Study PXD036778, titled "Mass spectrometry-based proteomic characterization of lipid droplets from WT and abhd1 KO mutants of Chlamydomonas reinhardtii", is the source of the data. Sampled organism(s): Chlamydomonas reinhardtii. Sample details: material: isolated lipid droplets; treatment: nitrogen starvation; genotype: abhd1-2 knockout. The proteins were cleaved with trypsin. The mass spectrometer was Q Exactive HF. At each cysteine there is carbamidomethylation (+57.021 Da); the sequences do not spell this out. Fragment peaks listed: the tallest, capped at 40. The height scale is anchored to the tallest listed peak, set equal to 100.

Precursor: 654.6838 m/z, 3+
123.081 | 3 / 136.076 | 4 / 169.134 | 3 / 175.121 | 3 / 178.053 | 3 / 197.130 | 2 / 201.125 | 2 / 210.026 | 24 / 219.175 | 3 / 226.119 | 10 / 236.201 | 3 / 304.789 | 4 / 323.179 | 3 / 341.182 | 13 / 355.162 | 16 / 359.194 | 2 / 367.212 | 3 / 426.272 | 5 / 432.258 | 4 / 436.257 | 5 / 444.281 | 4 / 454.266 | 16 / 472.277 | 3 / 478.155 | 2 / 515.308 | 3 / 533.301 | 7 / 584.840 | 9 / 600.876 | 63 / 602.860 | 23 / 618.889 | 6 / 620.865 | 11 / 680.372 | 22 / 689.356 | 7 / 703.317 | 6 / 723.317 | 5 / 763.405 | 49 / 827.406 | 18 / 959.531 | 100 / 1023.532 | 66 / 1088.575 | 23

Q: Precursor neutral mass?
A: Neutral mass = 3 × (m/z − 1.00728) = 1961.030 Da.

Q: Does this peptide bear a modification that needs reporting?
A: Yes, record oxidation on M12.

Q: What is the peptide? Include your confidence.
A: TGLSIIPQEPVM[Oxidation]FTGTVR (99%)

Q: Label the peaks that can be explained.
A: 959.531 -> y9-CH4SO, 1023.532 -> y9, 1088.575 -> y10-CH4SO, 680.372 -> y6, 827.406 -> y7, 355.162 -> int(PQE), 454.266 -> b5-H2O, 341.182 -> b4-H2O, 689.356 -> y12++, 533.301 -> y5, 432.258 -> y4, 444.281 -> a5, 175.121 -> y1, 472.277 -> b5, 359.194 -> b4

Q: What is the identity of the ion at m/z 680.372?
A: The signal at m/z 680.372 corresponds to y6, namely the last 6 residues (FTGTVR), charge 1+.

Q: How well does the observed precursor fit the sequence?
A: The theoretical value, m/z 654.6837, yields a relative error of +0.2 ppm.

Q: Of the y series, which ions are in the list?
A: y1, y4, y5, y6, y7, y9 and y12.